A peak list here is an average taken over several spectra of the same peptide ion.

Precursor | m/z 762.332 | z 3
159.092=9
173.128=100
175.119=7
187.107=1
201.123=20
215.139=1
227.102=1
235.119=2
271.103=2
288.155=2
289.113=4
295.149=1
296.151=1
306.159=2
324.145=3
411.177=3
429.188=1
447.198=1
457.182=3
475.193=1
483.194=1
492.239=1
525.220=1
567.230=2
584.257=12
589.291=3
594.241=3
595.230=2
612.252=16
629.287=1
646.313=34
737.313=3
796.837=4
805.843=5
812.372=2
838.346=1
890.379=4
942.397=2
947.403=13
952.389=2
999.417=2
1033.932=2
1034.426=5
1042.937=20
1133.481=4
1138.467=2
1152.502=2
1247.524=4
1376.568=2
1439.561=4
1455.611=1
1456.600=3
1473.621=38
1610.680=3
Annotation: 173.128 [a2+] | 1473.621 [y12+] | 646.313 [y5+] | 201.123 [b2+] | 1042.937 [y17++] | 947.403 [y8+] | 159.092 [imm(W)] | 175.119 [y1+] | 805.843 [y13++] | 1034.426 [y17-NH3++] | 1247.524 [y10+] | 796.837 [y13-H2O++] | 890.379 [y7+] | 289.113 [internal-SNS] | 1133.481 [y9+] | 589.291 [y4+] | 324.145 [internal-WH] | 1610.680 [y13+] | 411.177 [internal-SWH] | 737.313 [y12++] | 1456.600 [y12-NH3+] | 235.119 [internal-HP] | 1376.568 [y11+] | 306.159 [y2+] | 942.397 [y15++] | 999.417 [y16++] | 1033.932 [y17-H2O++] | 812.372 [b7+] | 288.155 [b3+] | 271.103 [internal-SNS-H2O] | 1152.502 [b10+] | 525.220 [internal-NSWH] | 296.151 [internal-WH-CO] | 227.102 [internal-PE] | 295.149 [y4++] | 1455.611 [y12-H2O+] | 629.287 [y5-NH3+] | 187.107 [internal-VS] | 492.239 [y3+] | 475.193 [internal-SNSW]
Match: TVSNSWHPENWGEDGPWMR, probability 99%
Bond coverage: 15 of 18 | Organism: Escherichia coli

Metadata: Sample origin: Escherichia coli. The fragments were produced by HCD.